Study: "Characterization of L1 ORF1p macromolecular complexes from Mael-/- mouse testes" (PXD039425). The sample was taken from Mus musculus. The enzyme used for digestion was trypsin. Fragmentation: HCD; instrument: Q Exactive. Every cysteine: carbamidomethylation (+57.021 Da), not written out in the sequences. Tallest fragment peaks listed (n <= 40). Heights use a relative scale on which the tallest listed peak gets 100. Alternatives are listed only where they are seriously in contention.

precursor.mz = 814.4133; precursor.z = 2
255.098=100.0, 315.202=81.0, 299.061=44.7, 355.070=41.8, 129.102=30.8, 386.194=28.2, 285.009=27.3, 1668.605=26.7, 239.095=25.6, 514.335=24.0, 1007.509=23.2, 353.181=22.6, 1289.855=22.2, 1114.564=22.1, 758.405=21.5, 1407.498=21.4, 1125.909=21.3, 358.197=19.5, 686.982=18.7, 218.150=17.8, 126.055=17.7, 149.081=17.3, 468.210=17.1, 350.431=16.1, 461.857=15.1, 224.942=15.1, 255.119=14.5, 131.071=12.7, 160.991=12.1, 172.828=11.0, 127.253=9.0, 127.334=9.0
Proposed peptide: (+42.01)-TELQQEVEDAKPAK - fairly confident
Chemical formula: C69H114N18O27
Calculated mass: 1626.8101 Da
Mass error: +1.2 ppm
Explained intensity: 43%
Bonds covered: 6 of 13
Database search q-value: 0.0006
From protein: GRAM domain-containing protein (Gramd2b, Q9D318)
Protein positions: 84-97
Precursor neutral mass: 1626.812 Da
Order taken from the database: T1-L3, Q5-V7, E8-D9, A10-K11, A13-K14
Peaks accounted for: 129.102 -> y1-H2O; 218.150 -> y2; 255.098 -> b2-H2O; 315.202 -> y3; 358.197 -> a3; 386.194 -> b3; 514.335 -> y5; 758.405 -> y7; 1114.564 -> y10